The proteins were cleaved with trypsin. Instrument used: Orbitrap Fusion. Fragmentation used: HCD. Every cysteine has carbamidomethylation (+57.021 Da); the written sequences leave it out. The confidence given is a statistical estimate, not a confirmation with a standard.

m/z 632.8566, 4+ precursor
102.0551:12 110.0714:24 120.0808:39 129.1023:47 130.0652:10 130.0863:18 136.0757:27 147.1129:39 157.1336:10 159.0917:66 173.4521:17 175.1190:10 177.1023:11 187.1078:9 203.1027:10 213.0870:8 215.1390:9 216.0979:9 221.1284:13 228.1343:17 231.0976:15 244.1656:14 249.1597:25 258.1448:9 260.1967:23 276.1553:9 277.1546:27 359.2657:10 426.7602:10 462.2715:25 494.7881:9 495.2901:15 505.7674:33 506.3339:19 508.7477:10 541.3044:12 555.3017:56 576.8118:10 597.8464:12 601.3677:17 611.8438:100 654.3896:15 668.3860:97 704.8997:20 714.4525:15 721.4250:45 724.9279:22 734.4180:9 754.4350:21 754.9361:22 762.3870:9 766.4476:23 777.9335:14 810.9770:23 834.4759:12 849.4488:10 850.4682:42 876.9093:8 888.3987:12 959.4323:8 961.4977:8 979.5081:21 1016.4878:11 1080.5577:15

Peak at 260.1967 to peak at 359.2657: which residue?
Observed difference: 99.0690. Matching residue: valine (V). Residue mass: 99.0684.

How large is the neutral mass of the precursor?
(m/z − 1.00728) × 4 = 2527.397 Da.

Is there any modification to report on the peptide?
The answer is no.

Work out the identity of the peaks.
immonium E 102.0551, immonium H 110.0714, immonium F 120.0808, y1-H2O 129.1023, y1-NH3 130.0863, y1 147.1129, internal TE-CO 203.1027, internal TE-H2O 213.0870, internal IT 215.1390, internal SQ 216.0979, internal TE 231.0976, y2 260.1967, y3 359.2657, b9²⁺ 505.7674, y4 506.3339, b10²⁺ 555.3017, b11²⁺ 611.8438, b12²⁺ 668.3860, y6 721.4250, b13²⁺ 724.9279, b14-H2O²⁺ 766.4476, y7 850.4682, y8-H2O 961.4977, y8 979.5081, y9 1080.5577

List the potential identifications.
KDLSQITSHVLLITEESQFVIK
How sure: 0.99

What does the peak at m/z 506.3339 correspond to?
m/z 506.3339 is labelled y4, which refers to the last 4 residues (FVIK), charge 1+.

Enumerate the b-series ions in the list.
b9, b10, b11, b12 and b13.

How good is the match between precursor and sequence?
The calculated m/z equals 632.8547; accordingly, the error equals +3.0 ppm.